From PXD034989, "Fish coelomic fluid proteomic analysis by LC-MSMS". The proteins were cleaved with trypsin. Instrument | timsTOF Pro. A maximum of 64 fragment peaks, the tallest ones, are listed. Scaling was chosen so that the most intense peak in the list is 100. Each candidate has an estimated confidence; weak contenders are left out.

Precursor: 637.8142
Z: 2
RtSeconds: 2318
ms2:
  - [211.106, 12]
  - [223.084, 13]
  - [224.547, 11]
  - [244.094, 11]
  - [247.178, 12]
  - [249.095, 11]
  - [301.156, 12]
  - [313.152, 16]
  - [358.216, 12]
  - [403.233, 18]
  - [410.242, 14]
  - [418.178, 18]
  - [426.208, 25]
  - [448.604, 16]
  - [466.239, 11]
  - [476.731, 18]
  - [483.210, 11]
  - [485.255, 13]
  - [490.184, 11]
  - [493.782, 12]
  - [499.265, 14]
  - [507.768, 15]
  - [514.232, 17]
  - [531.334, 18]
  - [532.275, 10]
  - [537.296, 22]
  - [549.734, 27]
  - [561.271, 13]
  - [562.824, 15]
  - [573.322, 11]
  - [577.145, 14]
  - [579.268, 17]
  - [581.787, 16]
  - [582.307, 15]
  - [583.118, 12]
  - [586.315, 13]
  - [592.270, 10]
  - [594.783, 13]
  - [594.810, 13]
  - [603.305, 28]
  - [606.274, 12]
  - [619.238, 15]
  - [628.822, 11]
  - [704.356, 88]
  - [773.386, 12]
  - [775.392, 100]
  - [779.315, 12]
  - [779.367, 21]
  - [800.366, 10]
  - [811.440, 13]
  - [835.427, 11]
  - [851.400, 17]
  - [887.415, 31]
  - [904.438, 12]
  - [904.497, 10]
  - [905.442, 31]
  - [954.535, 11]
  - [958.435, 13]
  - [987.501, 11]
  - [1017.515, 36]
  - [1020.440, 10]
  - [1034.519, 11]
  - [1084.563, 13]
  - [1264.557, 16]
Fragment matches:
403.23,y3
483.21,b4-NH3
532.28,y4
603.31,y5
628.82,prec-H2O^2
704.36,y6
775.39,y7
887.42,y8-NH3
904.44,y8
1017.52,y9
Likeliest peptide: EQLEATAEDLR
Certainty: almost certain
Mods: none | Elemental formula: C52H87N15O22 | Monoisotopic mass: 1273.6150 Da | Error: -0.9 ppm | Neutral mass: 1273.614 Da | Residues whose order the peaks leave open: E1-Q2, D9-R11